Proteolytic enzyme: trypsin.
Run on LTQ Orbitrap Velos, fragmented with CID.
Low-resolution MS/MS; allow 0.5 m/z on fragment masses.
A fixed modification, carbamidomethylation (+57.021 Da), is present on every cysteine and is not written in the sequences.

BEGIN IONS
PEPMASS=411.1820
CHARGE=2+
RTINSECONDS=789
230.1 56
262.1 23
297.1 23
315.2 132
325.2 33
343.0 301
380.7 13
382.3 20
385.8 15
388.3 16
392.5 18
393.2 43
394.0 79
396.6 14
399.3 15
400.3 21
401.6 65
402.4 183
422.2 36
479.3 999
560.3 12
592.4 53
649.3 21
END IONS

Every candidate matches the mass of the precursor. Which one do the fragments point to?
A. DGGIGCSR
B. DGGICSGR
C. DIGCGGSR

A: DGGIGCSR. Series b and y, matched ions: 11 for A, 7 for B and 3 for C.

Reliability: 0.99
Peak assignments: 230.1 = b3+, 262.1 = y2+, 315.2 = a4+, 343.0 = b4+, 400.3 = b5+, 402.4 = precursor-H2O++, 422.2 = y3+, 479.3 = y4+, 592.4 = y5+, 649.3 = y6+